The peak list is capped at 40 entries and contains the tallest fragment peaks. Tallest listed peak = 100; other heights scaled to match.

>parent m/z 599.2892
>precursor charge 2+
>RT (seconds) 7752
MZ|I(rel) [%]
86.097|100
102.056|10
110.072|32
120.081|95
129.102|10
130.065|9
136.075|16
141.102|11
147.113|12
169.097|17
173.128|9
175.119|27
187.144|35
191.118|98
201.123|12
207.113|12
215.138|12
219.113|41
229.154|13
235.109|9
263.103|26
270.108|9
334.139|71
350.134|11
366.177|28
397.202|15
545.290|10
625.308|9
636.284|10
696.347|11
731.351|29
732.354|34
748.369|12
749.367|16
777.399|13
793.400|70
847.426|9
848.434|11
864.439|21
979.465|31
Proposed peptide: AFDAPATW[Oxidation]FR
Estimated confidence: likely
Neutral mass: 1196.564 Da
Peak annotations: 191.118 = a2, 120.081 = immonium F, 334.139 = b3, 793.400 = y6, 219.113 = b2, 979.465 = y8, 175.119 = y1, 263.103 = internal FD, 864.439 = y7, 169.097 = internal AP, 397.202 = y6^2, 141.102 = internal AP-CO, 696.347 = y5, 625.308 = y4, 235.109 = internal FD-CO

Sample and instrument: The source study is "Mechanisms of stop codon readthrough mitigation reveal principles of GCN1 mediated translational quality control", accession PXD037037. Species listed for the study: Caenorhabditis elegans and Homo sapiens. The enzyme used for digestion was trypsin. Acquisition details: instrument Q Exactive HF, fragmentation HCD.